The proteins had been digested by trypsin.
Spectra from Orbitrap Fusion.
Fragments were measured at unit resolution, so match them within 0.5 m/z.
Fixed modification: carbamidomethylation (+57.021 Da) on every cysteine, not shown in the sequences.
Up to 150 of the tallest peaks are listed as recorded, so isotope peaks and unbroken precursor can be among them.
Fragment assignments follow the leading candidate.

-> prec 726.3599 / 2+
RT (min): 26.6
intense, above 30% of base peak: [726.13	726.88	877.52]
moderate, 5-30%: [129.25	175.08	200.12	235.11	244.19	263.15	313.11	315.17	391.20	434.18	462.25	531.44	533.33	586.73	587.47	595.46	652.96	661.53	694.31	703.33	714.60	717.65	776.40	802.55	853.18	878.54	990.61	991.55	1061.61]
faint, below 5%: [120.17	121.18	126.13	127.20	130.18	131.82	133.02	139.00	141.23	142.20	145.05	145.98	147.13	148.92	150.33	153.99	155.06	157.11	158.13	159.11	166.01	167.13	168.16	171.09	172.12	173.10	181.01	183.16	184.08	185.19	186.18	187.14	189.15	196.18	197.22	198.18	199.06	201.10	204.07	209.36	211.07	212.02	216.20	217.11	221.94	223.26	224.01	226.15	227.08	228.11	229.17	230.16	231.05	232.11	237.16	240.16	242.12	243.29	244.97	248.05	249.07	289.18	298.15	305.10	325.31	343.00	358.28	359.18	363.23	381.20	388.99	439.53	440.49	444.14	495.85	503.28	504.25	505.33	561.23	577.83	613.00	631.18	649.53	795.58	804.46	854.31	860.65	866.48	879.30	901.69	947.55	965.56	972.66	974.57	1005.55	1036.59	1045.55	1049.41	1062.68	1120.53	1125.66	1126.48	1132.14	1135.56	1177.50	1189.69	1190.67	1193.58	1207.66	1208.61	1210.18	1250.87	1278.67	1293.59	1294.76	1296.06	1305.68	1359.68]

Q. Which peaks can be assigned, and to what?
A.
- y8, 877.52
- b4 or y4, 462.25
- y6, 661.53
- y9, 990.61
- b3, 391.20
- y1, 175.08
- y10, 1061.61
- parent-H2O²⁺, 717.65
- y8 M+1, 878.54
- y12²⁺, 652.96
- y5, 533.33
- y7, 776.40
- y9 M+1, 991.55
- y11²⁺, 595.46
- b2, 263.15
- y10²⁺, 531.44
- a2, 235.11
- a4, 434.18
- a3, 363.23
- y8²⁺, 439.53
- y10 M+1, 1062.68
- y3-NH3, 358.28
- y1-H2O, 157.11
- y11, 1189.69
- y11 M+1, 1190.67

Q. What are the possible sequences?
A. FDQAITDKASAER, firm, 99%